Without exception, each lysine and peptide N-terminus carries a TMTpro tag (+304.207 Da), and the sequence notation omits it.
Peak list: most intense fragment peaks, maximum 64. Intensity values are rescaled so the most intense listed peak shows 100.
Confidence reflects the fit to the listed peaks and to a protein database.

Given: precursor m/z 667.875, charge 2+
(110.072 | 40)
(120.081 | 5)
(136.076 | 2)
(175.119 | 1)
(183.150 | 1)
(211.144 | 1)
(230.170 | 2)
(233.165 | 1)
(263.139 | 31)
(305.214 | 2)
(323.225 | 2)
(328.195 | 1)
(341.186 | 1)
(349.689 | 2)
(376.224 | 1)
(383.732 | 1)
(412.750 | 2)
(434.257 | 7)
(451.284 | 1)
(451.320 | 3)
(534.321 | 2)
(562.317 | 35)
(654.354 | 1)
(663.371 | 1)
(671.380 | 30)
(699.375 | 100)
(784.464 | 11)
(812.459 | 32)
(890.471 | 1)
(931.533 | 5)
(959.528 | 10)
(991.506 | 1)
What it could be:
1) EQHLFLPF (98%)
Mods: only the fixed ones
Molecular formula: C59[13C]7H96N12[15N]2O15
Theoretical neutral mass: 1333.7355 Da
From protein: Apolipoprotein B-100 (APOB, P04114)
Location: 263-270
Neutral mass: 1333.735 Da
Peptide ends: one end was not made by the enzyme
Residues the ladder does not order: P7-F8
Peaks accounted for: 110.072 immonium H, 120.081 immonium F, 183.150 internal LP-CO, 211.144 internal LP, 263.139 y2, 305.214 tag ion, 376.224 y3, 434.257 b1, 534.321 a2, 562.317 b2, 671.380 a3, 699.375 b3, 784.464 a4, 812.459 b4, 931.533 a5, 959.528 b5

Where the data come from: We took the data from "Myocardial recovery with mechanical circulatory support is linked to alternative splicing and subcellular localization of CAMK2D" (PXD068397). Organism(s): Homo sapiens. The proteins underwent trypsin digestion. MS used: Q Exactive HF-X. Multiply charged fragments may be listed at their singly charged m/z, since the data were charge-deconvoluted.